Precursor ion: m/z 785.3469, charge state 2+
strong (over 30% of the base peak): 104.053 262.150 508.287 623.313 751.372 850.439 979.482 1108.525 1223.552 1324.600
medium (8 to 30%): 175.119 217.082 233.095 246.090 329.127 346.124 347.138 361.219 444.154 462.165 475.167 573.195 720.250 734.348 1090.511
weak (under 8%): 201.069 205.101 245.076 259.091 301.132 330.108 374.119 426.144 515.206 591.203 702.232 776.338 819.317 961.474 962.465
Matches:
- GGMTDEEVQDFVSR - 99%
Backbone bonds with an ion: 11 of 13
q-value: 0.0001
Neutral mass: 1568.679 Da
Order taken from the database: G1-M3
Fragment ions:
- Imm-M, 104.053
- y1, 175.119
- int MT-CO, 205.101
- int TD, 217.082
- int MT, 233.095
- int DE, 245.076
- b3, 246.090
- int EE, 259.091
- y2, 262.150
- b4-H2O, 329.127
- int TDE, 346.124
- b4, 347.138
- y3, 361.219
- int DEE, 374.119
- b5-H2O, 444.154
- b5, 462.165
- int TDEE, 475.167
- y4, 508.287
- b6-H2O, 573.195
- b6, 591.203
- y5, 623.313
- b7-H2O, 702.232
- b7, 720.250
- y6-NH3, 734.348
- y6, 751.372
- parent-H2O 2+, 776.338
- b8, 819.317
- y7, 850.439
- y8-H2O, 961.474
- y8, 979.482
- y9-H2O, 1090.511
- y9, 1108.525
- y10, 1223.552
- y11, 1324.600

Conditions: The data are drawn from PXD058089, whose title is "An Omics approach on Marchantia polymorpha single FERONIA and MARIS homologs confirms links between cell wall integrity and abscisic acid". Sample origin: Marchantia polymorpha. Experimental condition: run type: fraction series; material: thallus with rhizoids; pooled conditions: Tak-1, Tak-2, Mpfer-1, Mpmri-1; extract: strong cation exchange fractionation; fraction: SCX fraction 5. Proteins were cut into peptides with trypsin. Data were collected with HCD fragmentation on Q Exactive Plus.